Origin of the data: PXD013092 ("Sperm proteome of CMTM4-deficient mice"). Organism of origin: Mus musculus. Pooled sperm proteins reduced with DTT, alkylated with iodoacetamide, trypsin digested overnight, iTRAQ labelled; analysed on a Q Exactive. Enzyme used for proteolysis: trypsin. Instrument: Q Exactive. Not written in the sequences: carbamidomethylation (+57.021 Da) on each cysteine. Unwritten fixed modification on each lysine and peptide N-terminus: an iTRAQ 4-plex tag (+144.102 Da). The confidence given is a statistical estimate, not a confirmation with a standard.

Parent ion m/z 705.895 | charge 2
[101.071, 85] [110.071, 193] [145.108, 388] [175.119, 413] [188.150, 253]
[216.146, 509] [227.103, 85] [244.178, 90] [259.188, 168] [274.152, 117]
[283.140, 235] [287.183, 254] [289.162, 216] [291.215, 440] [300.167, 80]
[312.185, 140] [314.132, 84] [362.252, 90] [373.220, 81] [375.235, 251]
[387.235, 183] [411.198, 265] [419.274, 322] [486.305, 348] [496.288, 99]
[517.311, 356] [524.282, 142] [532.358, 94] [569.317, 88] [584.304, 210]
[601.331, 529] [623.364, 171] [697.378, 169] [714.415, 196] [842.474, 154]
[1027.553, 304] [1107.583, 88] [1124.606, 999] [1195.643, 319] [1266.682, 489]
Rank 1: AAPGQQLPESLR
Estimated confidence: confident
Molecular formula: C58[13C]3H103N18[15N]O19; Calculated mass: 1409.7749 Da; Intensity explained: 64%; Backbone bonds with an ion: 8 of 11; Precursor neutral mass: 1409.775 Da; Order taken from the database: G4-Q5, P8-E9, S10-L11
Ion assignments: 1124.606 = y10, 601.331 = y5, 216.146 = b1, 175.119 = y1, 145.108 = whole tag, 1195.643 = y11, 1027.553 = y9, 411.198 = internal-PGQQ, 287.183 = b2, 188.150 = a1, 375.235 = y3, 283.140 = internal-PGQ, 584.304 = y5-NH3, 714.415 = y6, 697.378 = b6, 259.188 = a2, 842.474 = y7, 524.282 = internal-PGQQL, 569.317 = b5, 1107.583 = y10-NH3, 227.103 = internal-PE, 101.071 = imm. Q, 314.132 = internal-PES